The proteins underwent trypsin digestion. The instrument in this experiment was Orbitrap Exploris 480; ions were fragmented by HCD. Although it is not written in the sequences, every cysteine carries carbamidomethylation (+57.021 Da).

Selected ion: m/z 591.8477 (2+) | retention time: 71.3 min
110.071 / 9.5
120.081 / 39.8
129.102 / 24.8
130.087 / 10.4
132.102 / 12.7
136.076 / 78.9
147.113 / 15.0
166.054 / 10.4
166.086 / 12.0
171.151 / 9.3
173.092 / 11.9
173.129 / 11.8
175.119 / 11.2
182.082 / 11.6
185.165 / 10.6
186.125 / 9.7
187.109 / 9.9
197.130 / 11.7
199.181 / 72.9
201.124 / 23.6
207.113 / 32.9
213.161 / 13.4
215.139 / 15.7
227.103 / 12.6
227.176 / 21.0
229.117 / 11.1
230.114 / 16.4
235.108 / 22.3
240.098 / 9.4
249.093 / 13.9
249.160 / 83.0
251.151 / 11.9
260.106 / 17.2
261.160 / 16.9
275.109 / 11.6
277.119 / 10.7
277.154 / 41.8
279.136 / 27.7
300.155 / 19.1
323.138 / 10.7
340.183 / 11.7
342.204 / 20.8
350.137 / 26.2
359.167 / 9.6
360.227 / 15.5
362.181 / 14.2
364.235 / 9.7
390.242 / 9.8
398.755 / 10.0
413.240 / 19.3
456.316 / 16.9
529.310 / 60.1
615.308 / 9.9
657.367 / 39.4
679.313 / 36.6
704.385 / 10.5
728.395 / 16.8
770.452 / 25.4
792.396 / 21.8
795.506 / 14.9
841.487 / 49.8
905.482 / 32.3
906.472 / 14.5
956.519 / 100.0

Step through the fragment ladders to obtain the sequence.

The 2+ precursor at m/z 591.8477 corresponds to a neutral mass of 1181.681 Da.

y-ion series, C-terminus onward, starting at 19.018 (water plus a proton):
y1 175.119: +156.101 = R
y? 529.310: +354.191 = a gap (residues unknown)
y? 657.367: +128.057 = Q
y? 770.452: +113.085 = L/I
y? 841.487: +71.035 = A
y? 956.519: +115.032 = D
Delta (MH+ - last y): 226.17 = possibly L/I + L/I

b ladder from the N-terminus, baseline proton = 1.007:
b2 227.176: +226.169 = possibly L/I + L/I
b3 342.204: +115.028 = D
b4 413.240: +71.036 = A

Putting the steps together: [gap 226.169]DALQ[gap 354.191]R. This is not a full sequence. Each L may be isoleucine.

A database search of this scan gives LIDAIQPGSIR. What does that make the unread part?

Gap 226.169 -> LI (226.168)
Gap 354.191 -> PGSI (354.190)
Peptide mass: 1181.677 Da (calculated).

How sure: 0.99
Peaks accounted for:
m/z 175.119: y1 +R
m/z 529.310: y5
m/z 657.367: y6 +Q
m/z 770.452: y7 +I
m/z 841.487: y8 +A
m/z 956.519: y9 +D
m/z 227.176: b2 +LI
m/z 342.204: b3 +D
m/z 413.240: b4 +A
m/z 199.181: a2
m/z 300.155: int(IDA)